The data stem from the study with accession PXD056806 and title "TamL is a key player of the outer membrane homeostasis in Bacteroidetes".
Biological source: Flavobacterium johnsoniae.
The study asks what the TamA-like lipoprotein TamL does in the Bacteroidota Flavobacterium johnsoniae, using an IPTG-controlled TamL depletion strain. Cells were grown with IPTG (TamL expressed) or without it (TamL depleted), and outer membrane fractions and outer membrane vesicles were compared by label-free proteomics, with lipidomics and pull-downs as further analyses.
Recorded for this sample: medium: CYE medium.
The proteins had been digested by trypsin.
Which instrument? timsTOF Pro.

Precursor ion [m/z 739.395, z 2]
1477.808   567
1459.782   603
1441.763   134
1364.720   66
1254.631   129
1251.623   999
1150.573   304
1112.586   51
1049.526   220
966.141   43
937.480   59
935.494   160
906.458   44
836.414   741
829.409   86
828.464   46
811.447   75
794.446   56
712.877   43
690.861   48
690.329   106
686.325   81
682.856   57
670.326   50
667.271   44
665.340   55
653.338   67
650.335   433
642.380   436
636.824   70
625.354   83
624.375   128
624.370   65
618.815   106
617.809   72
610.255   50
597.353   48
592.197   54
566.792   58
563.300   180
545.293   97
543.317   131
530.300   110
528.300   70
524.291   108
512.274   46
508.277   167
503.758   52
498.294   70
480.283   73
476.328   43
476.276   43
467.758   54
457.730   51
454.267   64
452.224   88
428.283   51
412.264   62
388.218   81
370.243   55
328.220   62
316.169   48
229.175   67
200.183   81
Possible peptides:
1. ILTTNVWSSELSK (99%)
Chemical formula: C66H108N16O22 | Calculated monoisotopic mass: 1476.7824 Da | Cleavages seen: 9 of 12 | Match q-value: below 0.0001 | Residues whose order the peaks leave open: E10-K13
Ions assigned:
1477.808   567 "?"
1459.782   603 "?"
1441.763   134 "?"
1364.720   66 "y12"
1254.631   129 "?"
1251.623   999 "y11"
1150.573   304 "y10"
1112.586   51 "?"
1049.526   220 "y9"
966.141   43 "?"
937.480   59 "?"
935.494   160 "y8"
906.458   44 "?"
836.414   741 "y7"
829.409   86 "?"
828.464   46 "b7"
811.447   75 "b7-NH3"
794.446   56 "?"
712.877   43 "?"
690.861   48 "?"
690.329   106 "?"
686.325   81 "?"
682.856   57 "y12^2"
670.326   50 "?"
667.271   44 "?"
665.340   55 "?"
653.338   67 "?"
650.335   433 "y6"
642.380   436 "b6"
636.824   70 "?"
625.354   83 "b6-NH3"
624.375   128 "?"
624.370   65 "b6-H2O"
618.815   106 "?"
617.809   72 "y11-NH3^2"
610.255   50 "?"
597.353   48 "?"
592.197   54 "?"
566.792   58 "y10-H2O^2"
563.300   180 "y5"
545.293   97 "y5-H2O"
543.317   131 "b5"
530.300   110 "?"
528.300   70 "?"
524.291   108 "?"
512.274   46 "?"
508.277   167 "?"
503.758   52 "?"
498.294   70 "?"
480.283   73 "?"
476.328   43 "?"
476.276   43 "y4"
467.758   54 "?"
457.730   51 "?"
454.267   64 "?"
452.224   88 "?"
428.283   51 "?"
412.264   62 "?"
388.218   81 "?"
370.243   55 "?"
328.220   62 "b3"
316.169   48 "?"
229.175   67 "?"
200.183   81 "?"